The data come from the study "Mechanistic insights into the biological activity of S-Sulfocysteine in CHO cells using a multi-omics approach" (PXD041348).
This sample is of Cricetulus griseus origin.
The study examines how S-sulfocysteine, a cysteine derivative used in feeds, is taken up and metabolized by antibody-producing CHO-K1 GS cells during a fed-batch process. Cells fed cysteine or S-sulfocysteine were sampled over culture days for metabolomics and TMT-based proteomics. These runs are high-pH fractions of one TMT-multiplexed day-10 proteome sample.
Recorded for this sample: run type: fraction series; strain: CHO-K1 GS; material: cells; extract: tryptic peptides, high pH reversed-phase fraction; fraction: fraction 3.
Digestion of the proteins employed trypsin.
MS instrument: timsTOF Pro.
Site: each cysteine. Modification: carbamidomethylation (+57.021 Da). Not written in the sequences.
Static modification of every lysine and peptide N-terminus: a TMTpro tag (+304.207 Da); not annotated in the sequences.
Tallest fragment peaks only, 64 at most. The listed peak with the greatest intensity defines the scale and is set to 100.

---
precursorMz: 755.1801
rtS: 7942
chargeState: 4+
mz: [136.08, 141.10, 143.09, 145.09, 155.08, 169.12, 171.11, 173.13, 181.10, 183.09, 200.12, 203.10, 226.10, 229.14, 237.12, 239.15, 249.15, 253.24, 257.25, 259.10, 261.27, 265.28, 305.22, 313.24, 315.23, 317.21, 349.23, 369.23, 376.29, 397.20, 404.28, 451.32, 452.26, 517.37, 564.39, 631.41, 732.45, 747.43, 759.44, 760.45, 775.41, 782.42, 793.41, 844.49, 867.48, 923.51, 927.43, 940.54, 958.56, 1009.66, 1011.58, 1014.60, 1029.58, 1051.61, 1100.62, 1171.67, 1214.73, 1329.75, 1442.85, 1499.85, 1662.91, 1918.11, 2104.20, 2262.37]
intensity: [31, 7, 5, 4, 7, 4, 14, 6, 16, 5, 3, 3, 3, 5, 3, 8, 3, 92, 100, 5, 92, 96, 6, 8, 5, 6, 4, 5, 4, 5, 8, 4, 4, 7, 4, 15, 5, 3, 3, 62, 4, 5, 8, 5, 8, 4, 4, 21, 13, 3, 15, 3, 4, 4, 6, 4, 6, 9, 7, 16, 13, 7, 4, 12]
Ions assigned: 451.32 y1 +K; 782.42 y4 +SED; 1214.73 y5 +K; 1329.75 y6 +D; 1442.85 y7 +L; 1499.85 y8 +G; 1662.91 y9 +Y; 867.48 y10++ +A; 1918.11 y12 +AL; 404.28 b1 +V; 517.37 b2 +I; 631.41 b3 +N; 760.45 b4 +E; 958.56 b6 +PT; 1029.58 b7 +A; 1100.62 b8 +A; 1171.67 b9 +A; 940.54 b6-H2O; 1011.58 b7-H2O; 376.29 a1; 732.45 a4; 136.08 Y immonium; 305.22 whole tag
Putative IDs: {"VINEPTAAALAYGLDKSEDK": "very strong, 99%"}
Modifications: only the fixed ones
Monoisotopic mass: 3016.6903 Da
Explained intensity: 32%
Cleavages seen: 16 of 19
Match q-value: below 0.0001
Measured neutral mass: 3016.691 Da